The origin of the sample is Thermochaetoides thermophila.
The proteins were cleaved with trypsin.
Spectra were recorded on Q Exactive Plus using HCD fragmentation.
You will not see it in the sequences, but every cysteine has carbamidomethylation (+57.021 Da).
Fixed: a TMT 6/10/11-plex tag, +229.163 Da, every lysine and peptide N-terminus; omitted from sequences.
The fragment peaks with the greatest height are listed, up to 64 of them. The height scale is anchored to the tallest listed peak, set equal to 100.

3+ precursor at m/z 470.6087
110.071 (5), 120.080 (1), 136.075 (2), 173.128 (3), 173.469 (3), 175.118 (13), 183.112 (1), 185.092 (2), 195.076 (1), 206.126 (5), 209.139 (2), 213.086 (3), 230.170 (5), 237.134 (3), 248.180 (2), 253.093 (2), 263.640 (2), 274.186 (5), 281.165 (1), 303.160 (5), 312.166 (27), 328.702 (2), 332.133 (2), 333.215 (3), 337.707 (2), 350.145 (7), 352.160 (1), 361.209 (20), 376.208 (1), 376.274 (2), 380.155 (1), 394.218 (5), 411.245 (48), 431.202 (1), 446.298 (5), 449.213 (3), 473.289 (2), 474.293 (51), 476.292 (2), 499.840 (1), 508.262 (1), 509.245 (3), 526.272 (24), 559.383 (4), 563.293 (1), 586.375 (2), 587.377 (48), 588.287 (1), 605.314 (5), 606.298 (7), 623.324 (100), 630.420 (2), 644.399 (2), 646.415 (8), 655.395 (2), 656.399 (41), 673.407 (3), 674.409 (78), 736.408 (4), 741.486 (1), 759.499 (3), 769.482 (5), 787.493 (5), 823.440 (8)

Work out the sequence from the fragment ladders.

The neutral mass calculated from the precursor m/z 470.6087 and charge 3+ is 1408.804 Da.

Starting from water plus a proton (19.018), the y series reads from the C-terminus:
y1 175.118: +156.100 = R
y2 274.186: +99.068 = V
y3 411.245: +137.059 = H
y4 526.272: +115.027 = D
y5 623.324: +97.052 = P
y6 736.408: +113.084 = L/I
y7 823.440: +87.032 = S
Intact peptide (MH+) less the final y ion: 586.37 = a stretch of undetermined residues

b ladder from the N-terminus, baseline proton = 1.007:
b1 361.209: +360.202 = M with the terminal +229.16
b2 474.293: +113.084 = L/I
b3 587.377: +113.084 = L/I
b4 674.409: +87.032 = S
b5 787.493: +113.084 = L/I

The peptide assignment is MLLSLPDHVR, for which the calculated mass is 1408.806 Da. Telling L from I takes more than these masses.

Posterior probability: 0.99
Interpreted peaks: 175.118: y(1), 274.186: y(2), 411.245: y(3), 206.126: y(3)(2+), 526.272: y(4), 263.640: y(4)(2+), 623.324: y(5), 312.166: y(5)(2+), 736.408: y(6), 823.440: y(7), 361.209: b(1), 474.293: b(2), 587.377: b(3), 674.409: b(4), 787.493: b(5), 394.218: y(3)-NH3, 508.262: y(4)-H2O, 509.245: y(4)-NH3, 605.314: y(5)-H2O, 606.298: y(5)-NH3, 303.160: y(5)-H2O(2+), 656.399: b(4)-H2O, 769.482: b(5)-H2O, 333.215: a(1), 446.298: a(2), 559.383: a(3), 646.415: a(4), 759.499: a(5), 185.092: int PD-CO, 209.139: int HV-CO, 213.086: int PD, 237.134: int HV, 253.093: int DH, 350.145: int PDH, 352.160: int DHV, 449.213: int PDHV, 110.071: imm H, 230.170: whole tag